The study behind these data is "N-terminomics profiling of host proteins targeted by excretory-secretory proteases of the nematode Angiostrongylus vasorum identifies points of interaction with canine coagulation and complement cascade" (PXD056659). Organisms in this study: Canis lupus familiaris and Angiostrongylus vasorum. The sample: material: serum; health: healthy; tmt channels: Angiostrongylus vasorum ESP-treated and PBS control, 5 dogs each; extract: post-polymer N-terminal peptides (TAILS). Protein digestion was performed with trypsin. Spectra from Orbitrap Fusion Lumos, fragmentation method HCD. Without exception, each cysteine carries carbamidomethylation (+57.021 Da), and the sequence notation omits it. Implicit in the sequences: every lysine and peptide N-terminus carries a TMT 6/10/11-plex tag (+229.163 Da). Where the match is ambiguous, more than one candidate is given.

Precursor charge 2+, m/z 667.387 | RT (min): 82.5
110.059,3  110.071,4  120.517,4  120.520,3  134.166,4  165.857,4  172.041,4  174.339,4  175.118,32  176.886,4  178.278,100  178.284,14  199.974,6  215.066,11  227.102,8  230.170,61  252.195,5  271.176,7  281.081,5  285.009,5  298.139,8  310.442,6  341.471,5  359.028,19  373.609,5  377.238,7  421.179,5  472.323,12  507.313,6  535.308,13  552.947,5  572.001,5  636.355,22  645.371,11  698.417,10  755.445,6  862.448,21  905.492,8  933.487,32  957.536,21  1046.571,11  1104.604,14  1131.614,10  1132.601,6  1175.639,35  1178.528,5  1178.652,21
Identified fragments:
y1+ +R 175.118
y4+ +AIL 472.323
y6+ +PE 698.417
y9+ +GTT 957.536
b1+ +F 377.238
b3+ +GT 535.308
b4+ +T 636.355
b6+ +PE 862.448
b7+ +A 933.487
b8+ +I 1046.571
y2-NH3+ 271.176
a3+ 507.313
a7+ 905.492
internal-PEA 298.139
tag ion 230.170
Best match: FGTTPEAILR
Assignment confidence: 0.99
Lower-ranked matches: none found
PTMs: only the fixed ones
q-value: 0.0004
Neutral mass: 1332.759 Da
Peptide ends: one end was not made by the enzyme
Residues whose order the peaks leave open: G2-T3, P5-E6